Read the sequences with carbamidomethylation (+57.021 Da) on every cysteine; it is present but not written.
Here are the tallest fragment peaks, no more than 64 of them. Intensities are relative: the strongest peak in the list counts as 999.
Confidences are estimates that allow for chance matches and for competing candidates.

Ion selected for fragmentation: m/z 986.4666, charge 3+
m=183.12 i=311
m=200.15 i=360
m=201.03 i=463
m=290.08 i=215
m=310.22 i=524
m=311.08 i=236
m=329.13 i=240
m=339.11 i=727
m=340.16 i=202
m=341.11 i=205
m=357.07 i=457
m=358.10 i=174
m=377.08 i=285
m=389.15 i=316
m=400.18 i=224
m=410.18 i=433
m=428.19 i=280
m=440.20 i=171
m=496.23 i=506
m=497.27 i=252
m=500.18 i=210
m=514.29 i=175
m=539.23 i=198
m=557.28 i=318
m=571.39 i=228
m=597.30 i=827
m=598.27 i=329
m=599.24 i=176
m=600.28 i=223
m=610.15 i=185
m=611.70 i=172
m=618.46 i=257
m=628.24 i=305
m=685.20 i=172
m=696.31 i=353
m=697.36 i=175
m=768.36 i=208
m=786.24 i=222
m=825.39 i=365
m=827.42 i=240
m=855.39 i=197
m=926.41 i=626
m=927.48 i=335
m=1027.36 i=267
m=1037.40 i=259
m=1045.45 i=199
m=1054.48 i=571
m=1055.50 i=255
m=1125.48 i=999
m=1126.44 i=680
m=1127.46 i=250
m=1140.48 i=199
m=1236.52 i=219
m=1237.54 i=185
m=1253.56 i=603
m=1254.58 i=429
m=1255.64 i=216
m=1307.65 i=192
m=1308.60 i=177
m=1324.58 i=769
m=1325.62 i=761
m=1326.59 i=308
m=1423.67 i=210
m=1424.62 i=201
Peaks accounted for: {"310.22": "y2 +YK", "496.23": "y3 +W", "597.30": "y4 +T", "696.31": "y5 +V", "825.39": "y6 +E", "926.41": "y7 +T", "1054.48": "y8 +Q", "1125.48": "y9 +A", "1253.56": "y10 +Q", "1324.58": "y11 +A", "1423.67": "y12 +V", "357.07": "b3 +EVQ", "428.19": "b4 +A", "557.28": "b5 +E", "628.24": "b6 +A", "685.20": "b7 +G", "786.24": "b8 +T", "1045.45": "b11 +SAT", "1037.40": "y8-NH3", "1236.52": "y10-NH3", "1307.65": "y11-NH3", "339.11": "b3-H2O", "410.18": "b4-H2O", "539.23": "b5-H2O", "610.15": "b6-H2O", "855.39": "b9-H2O", "1027.36": "b11-H2O", "1140.48": "b12-H2O", "201.03": "a2", "329.13": "a3", "400.18": "a4", "600.28": "a6", "598.27": "y4 13C", "697.36": "y5 13C", "927.48": "y7 13C", "1055.50": "y8 13C", "1126.44": "y9 13C", "1237.54": "y10-NH3 13C", "1254.58": "y10 13C", "1308.60": "y11-NH3 13C", "1325.62": "y11 13C", "1424.62": "y12 13C"}
Best hit: EVQAEAGTSATLSCEVAQAQTEVTWYK 99%
Formula: C126H197N33O47S | Calculated monoisotopic mass: 2956.3760 Da | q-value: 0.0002 | Source protein: Obscurin (OBSCN, Q5VST9) | Precursor neutral mass: 2956.378 Da

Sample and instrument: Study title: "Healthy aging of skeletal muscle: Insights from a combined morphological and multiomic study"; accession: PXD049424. Taxonomy: Homo sapiens. Recorded for this sample: material: skeletal muscle biopsy; clinical group: healthy (no neuromuscular disorder); extract: whole tissue protein lysate, tryptic digest. Digestion: trypsin. The instrument in this experiment was Orbitrap Fusion Lumos; ions were fragmented by HCD. Fragment tolerance: 0.5 m/z.